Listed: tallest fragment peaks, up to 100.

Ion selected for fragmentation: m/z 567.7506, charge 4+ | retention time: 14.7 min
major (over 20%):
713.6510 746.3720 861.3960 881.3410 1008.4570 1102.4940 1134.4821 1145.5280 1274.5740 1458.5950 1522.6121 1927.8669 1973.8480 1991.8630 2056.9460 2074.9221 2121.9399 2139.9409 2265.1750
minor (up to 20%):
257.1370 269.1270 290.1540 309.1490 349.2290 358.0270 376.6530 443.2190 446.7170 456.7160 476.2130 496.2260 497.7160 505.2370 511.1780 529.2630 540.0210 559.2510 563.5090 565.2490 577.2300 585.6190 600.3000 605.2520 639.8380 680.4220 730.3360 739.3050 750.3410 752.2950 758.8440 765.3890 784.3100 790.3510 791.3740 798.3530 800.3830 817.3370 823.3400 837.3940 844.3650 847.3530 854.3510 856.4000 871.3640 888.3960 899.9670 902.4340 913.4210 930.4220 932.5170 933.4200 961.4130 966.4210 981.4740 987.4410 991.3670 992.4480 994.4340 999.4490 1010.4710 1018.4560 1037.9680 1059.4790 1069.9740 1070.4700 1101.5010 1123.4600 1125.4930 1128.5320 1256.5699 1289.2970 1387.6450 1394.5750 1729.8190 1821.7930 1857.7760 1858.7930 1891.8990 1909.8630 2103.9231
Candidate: (ac)-SFGRDM(ox)ELEHFDERDKAQ [99%]
Theoretical neutral mass: 2266.9913 Da
Precursor error: -7.9 ppm
Explained intensity: 66%
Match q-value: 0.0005
Observed mass: 2266.973 Da
Residues the ladder does not order: G3-D5, E13-A17
Peak labels: 746.3720 = y6 | 861.3960 = y7 | 1008.4570 = y8 | 1145.5280 = y9 | 1274.5740 = y10 | 1387.6450 = y11 | 758.8440 = y12++ | 1991.8630 = y16 | 1069.9740 = y17++ | 713.6510 = y17+++ | 605.2520 = b5 | 752.2950 = b6 | 376.6530 = b6++ | 881.3410 = b7 | 994.4340 = b8 | 497.7160 = b8++ | 1123.4600 = b9 | 1522.6121 = b12 | 2121.9399 = b17 | 443.2190 = y4-H2O | 600.3000 = y5-NH3 | 844.3650 = y7-NH3 | 496.2260 = y8-NH3++ | 1256.5699 = y10-H2O | 750.3410 = y12-NH3++ | 823.3400 = y13-H2O++ | 1927.8669 = y16-CH4SO | 1973.8480 = y16-H2O | 987.4410 = y16-H2O++ | 2074.9221 = y17-CH4SO | 1037.9680 = y17-CH4SO++ | 930.4220 = b8-CH4SO | 817.3370 = b13-H2O++ | 1858.7930 = b15-CH4SO | 2103.9231 = b17-H2O | 966.4210 = a8 | 1134.4821 = precursor++ | 476.2130 = int FGRD | 529.2630 = int ERDK | 1070.4700 = y17++ M+1

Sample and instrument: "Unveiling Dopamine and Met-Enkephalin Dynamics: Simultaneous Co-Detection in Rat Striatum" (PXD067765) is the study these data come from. Material from Rattus norvegicus was analysed. The sample: material: striatal slice releasate; extract: C18 microbead capture. The peptides were measured without protease digestion. Data were collected on timsTOF Pro 2.